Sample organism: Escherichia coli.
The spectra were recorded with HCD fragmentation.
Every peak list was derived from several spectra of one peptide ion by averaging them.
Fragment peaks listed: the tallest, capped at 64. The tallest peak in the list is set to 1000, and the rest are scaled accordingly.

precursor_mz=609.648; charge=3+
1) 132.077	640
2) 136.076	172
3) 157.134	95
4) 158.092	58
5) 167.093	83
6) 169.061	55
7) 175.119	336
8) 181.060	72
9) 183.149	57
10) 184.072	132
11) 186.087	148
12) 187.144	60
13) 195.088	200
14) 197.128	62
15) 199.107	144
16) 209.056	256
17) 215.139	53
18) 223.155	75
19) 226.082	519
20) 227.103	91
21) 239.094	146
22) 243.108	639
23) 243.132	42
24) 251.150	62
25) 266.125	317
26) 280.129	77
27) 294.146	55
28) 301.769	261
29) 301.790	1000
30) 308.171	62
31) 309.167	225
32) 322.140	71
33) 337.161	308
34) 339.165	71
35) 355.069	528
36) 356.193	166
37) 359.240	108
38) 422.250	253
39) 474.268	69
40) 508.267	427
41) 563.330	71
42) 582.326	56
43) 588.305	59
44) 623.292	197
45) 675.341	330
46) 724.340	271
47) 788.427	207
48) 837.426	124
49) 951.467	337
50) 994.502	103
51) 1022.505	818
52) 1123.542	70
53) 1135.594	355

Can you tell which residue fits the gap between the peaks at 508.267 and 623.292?
Measured gap 115.025 versus residue mass 115.027: a match to aspartate (D).

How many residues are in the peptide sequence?
Residue count: 16.

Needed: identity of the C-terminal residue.
That is arginine (R).

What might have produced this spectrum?
NQLAAGHIANLTDFWR - near certain, 99%

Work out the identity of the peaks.
y8 = 1022.505; b2 = 243.108; b2-NH3 = 226.082; y3 = 508.267; y9 = 1135.594; y7 = 951.467; y1 = 175.119; int(AGH) = 266.125; int(AAGH) = 337.161; y5 = 724.340; int(GH) = 195.088; y4 = 623.292; b3 = 356.193; int(AN) = 186.087; y6 = 837.426; int(GH-CO) = 167.093; int(HI-CO) = 223.155; b3-NH3 = 339.165; int(LT-H2O) = 197.128; int(GHI) = 308.171; int(HI) = 251.150; int(LT-CO) = 187.144; y1-NH3 = 158.092; int(LT) = 215.139

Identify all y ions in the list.
y1, y3, y4, y5, y6, y7, y8 and y9.

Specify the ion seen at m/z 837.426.
The peak at m/z 837.426 is assigned to y6, which represents the last 6 residues (LTDFWR), charge 1+.